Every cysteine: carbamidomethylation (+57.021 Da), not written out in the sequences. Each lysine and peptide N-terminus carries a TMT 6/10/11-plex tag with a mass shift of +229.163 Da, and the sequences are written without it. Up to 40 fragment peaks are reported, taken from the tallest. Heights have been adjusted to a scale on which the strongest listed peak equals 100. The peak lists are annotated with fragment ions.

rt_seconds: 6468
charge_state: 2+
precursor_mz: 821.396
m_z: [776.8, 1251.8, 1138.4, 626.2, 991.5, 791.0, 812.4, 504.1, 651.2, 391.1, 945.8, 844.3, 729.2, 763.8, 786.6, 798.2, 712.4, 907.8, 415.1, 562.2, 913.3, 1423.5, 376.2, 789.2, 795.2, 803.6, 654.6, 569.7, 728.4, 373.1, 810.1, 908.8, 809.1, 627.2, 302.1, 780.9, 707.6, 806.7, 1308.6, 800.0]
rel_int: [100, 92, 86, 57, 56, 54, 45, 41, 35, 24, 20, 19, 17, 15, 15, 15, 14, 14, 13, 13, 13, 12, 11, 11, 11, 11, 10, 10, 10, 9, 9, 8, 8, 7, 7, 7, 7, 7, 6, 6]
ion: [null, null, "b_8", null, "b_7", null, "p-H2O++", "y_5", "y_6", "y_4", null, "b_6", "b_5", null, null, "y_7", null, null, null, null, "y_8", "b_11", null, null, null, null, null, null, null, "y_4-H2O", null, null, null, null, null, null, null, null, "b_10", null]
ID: GVDDLDFFIGDEA
Confidence in the match: 99%
Modified residues: only the fixed ones
Chemical formula: C71[13C]4H109N14[15N]O26
Theoretical neutral mass: 1640.7773 Da
Share of listed intensity explained: 41%
Bond coverage: 7 of 12
Observed mass: 1640.777 Da
Specificity: one end was not made by the enzyme
Stretches of unproven order: G1-L5, E12-A13

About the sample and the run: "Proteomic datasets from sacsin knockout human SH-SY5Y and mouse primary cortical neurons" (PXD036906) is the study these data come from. The biological source of the sample is Mus musculus. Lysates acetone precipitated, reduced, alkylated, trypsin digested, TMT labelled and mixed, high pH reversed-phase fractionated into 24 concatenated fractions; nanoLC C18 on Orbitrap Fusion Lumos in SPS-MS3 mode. Protease: trypsin. Precursors were fragmented using CID. MS2 resolution: low (0.5 m/z tolerance).